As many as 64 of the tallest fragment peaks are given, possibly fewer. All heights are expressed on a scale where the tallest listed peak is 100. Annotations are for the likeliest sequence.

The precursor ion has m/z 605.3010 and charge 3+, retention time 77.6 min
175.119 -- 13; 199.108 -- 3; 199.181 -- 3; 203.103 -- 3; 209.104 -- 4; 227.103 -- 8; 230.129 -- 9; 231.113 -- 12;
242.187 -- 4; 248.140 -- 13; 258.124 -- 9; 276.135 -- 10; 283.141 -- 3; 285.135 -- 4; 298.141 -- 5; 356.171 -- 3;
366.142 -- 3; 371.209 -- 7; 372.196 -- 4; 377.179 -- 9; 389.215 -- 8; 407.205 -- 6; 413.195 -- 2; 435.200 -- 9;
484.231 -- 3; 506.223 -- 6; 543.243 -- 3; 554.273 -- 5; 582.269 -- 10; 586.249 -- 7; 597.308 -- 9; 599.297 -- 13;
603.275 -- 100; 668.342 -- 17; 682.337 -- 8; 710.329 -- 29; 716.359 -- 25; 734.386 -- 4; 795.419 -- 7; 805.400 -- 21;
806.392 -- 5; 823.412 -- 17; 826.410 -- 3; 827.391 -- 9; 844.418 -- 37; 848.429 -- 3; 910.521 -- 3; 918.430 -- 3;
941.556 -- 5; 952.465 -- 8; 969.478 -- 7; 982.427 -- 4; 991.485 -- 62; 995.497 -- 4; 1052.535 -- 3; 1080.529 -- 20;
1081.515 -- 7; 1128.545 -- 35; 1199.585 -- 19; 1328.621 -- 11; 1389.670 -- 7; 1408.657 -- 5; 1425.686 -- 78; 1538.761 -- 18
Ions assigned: y1 = 175.119; y3 = 377.179; y4 = 506.223; y5 = 603.275; y6 = 716.359; y7 = 844.418; y8 = 991.485; y9 = 1128.545; y10 = 1199.585; y11 = 1328.621; y12 = 1425.686; y13 = 1538.761; b2 = 276.135; b3 = 389.215; b7 = 823.412; y5-NH3 = 586.249; y7-H2O = 826.410; y7-NH3 = 827.391; y12-NH3 = 1408.657; b2-H2O = 258.124; b3-H2O = 371.209; b3-NH3 = 372.196; b5-H2O = 597.308; b6-H2O = 668.342; b7-H2O = 805.400; b7-NH3 = 806.392; b8-H2O = 952.465; b9-H2O = 1080.529; b9-NH3 = 1081.515; a2 = 248.140; a7 = 795.419; p-H2O³⁺ = 599.297; internal-PE-CO = 199.108; internal-AH = 209.104; internal-PE = 227.103; internal-HF = 285.135; internal-PEA = 298.141; internal-AHF = 356.171; internal-HFQ = 413.195; internal-PEAH = 435.200; internal-AHFQ = 484.231; internal-PEAHF = 582.269; internal-PEAHFQ = 710.329
Top hit: QFLPEAHFQIPESDR
How sure: very strong
Competing matches: none
Modified residues: none
Mass error: +0.9 ppm
Intensity explained: 87%
Bonds covered: 12 of 14
Neutral mass: 1812.881 Da

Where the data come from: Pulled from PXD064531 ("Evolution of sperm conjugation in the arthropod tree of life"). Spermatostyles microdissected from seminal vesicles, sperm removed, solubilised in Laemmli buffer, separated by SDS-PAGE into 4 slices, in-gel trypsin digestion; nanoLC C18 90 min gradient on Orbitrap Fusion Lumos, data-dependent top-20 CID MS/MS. Digest: trypsin. The mass spectrometer was Orbitrap Fusion Lumos.